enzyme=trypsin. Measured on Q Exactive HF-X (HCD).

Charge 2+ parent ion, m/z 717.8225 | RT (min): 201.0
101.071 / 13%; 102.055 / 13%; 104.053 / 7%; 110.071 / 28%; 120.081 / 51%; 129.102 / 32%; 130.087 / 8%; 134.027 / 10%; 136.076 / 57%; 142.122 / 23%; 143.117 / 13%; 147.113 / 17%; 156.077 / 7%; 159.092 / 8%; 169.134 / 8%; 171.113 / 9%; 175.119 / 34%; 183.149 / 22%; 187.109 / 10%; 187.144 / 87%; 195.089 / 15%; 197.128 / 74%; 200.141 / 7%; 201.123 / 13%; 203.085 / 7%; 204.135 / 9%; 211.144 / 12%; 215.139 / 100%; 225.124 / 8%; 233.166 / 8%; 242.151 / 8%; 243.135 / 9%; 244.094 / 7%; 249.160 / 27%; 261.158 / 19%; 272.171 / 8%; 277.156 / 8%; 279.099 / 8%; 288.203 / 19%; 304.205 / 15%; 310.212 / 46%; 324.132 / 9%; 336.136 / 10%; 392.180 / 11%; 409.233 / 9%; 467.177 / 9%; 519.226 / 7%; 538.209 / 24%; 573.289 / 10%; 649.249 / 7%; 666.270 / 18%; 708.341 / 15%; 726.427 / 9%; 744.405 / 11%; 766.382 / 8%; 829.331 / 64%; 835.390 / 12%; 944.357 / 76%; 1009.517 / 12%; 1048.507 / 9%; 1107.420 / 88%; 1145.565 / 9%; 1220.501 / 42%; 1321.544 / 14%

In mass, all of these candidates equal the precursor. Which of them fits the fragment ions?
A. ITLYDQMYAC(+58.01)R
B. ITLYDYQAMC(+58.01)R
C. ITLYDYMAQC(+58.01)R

ITLYDYQAMC(+58.01)R, choice B.

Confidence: near certain
Ions assigned: imm Q = 101.071; imm M = 104.053; imm Y = 136.076; y1 = 175.119; a2 = 187.144; b2-18 = 197.128; int(AM) = 203.085; b2 = 215.139; int(LY-28) = 249.160; int(LY) = 277.156; int(YD) = 279.099; b3-18 = 310.212; y2 = 336.136; int(LYD) = 392.180; y3 = 467.177; y4 = 538.209; y5-17 = 649.249; y5 = 666.270; y6 = 829.331; y7 = 944.357; y8 = 1107.420; y9 = 1220.501; y10 = 1321.544